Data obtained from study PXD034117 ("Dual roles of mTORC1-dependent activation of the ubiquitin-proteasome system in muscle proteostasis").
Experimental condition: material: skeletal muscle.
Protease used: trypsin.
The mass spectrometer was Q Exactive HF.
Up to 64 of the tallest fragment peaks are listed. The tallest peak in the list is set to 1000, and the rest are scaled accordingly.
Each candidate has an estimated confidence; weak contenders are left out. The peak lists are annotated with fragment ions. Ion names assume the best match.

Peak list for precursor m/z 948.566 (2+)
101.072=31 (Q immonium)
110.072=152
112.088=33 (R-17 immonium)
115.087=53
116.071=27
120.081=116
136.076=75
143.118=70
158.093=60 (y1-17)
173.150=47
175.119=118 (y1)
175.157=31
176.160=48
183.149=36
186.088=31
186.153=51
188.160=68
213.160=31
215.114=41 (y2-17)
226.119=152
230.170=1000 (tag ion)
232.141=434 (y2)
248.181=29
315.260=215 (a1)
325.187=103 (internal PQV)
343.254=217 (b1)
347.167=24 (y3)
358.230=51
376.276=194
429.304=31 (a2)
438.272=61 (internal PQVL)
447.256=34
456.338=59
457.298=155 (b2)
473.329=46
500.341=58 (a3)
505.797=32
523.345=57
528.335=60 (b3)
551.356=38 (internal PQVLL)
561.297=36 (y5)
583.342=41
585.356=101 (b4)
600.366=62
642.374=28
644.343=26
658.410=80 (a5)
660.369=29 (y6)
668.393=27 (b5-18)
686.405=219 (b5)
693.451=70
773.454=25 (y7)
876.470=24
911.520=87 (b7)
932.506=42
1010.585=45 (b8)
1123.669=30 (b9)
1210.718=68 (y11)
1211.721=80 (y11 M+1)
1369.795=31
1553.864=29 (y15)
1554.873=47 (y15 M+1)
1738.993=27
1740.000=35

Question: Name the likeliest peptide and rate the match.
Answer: (+229.16)-INAGTPQVLLVLTDGR (near certain, 99%)

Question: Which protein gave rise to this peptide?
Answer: Collagen alpha-6(VI) chain (Col6a6, Q8C6K9), residues 1097 to 1112.

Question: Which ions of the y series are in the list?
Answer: y1, y2, y3, y5, y6, y7, y11 and y15.

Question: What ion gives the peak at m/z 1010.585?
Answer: At m/z 1010.585: b8, corresponding to the first 8 residues (INAGTPQV), charge 1+.